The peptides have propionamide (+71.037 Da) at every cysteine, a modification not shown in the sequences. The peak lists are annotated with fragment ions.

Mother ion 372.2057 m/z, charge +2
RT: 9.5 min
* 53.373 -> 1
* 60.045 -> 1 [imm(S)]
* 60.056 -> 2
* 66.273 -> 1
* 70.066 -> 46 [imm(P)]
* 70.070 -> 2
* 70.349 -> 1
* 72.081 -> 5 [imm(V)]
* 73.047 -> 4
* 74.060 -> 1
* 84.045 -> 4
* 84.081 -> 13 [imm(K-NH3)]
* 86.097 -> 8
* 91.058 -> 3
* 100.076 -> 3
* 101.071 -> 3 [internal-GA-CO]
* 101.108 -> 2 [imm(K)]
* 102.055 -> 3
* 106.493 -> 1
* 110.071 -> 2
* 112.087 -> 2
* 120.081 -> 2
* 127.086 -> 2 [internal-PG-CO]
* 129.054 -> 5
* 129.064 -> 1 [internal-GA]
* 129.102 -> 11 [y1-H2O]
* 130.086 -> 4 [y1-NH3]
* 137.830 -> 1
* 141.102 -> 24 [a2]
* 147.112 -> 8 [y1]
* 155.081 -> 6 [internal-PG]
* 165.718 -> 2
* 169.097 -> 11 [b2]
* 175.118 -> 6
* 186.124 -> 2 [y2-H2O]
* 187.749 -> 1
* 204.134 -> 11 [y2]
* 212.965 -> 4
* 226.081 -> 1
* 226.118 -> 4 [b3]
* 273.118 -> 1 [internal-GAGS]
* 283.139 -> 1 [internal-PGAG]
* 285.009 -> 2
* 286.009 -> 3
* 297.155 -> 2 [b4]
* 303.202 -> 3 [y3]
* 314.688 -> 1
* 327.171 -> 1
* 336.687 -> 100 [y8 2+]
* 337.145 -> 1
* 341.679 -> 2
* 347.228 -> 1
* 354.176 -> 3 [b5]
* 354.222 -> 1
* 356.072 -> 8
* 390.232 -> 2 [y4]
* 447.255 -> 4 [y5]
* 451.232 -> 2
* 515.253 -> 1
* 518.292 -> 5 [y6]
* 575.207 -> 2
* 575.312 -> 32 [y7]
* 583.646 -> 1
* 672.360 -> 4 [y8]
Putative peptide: APGAGSVGK
Conf.: 99%
Elemental formula: C31H54N10O11
Intensity explained: 78%
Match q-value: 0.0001
Protein's organism: Bos taurus

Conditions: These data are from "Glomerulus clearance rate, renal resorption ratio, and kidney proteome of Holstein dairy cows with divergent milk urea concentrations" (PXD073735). The sample comes from Bos taurus. Experimental condition: strain: German Holstein; material: kidney cortex and medulla; medium: total mixed ration, 15% crude protein. Digestion protease: trypsin. Instrument of acquisition: Q Exactive HF.